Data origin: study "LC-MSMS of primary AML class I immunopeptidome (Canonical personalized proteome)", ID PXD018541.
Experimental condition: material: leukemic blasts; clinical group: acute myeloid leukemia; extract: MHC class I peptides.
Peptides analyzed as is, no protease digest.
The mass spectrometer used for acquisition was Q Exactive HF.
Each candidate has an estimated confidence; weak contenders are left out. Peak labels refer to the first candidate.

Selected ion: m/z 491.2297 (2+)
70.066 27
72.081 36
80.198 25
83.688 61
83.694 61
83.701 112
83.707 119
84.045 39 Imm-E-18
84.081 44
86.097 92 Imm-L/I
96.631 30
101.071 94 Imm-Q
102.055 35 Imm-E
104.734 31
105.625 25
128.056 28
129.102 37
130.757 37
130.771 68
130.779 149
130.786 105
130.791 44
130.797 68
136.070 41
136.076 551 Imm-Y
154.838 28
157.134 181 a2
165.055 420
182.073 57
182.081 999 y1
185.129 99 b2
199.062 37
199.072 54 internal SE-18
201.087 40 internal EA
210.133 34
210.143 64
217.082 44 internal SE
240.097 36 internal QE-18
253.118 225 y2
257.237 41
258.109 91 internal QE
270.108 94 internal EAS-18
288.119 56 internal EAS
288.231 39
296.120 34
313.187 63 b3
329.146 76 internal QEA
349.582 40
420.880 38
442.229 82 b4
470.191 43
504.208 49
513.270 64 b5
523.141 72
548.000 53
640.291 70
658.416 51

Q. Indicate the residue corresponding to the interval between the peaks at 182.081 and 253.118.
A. The distance between the peaks is 71.037, which fits the residue mass of alanine (A), 71.037.

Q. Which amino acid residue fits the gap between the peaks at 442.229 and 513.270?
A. The distance between the peaks is 71.041, which fits the residue mass of alanine (A), 71.037.

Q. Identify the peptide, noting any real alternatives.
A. ALQEASEAY
Reliability: 99%

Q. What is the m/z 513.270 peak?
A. Ion b5 is the peak at m/z 513.270: the first 5 residues (ALQEA), charge 1+.

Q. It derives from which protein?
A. Histone H3.3 (H3-3A, P84243), residues 92 to 100 (other genes whose proteins hold it: 4).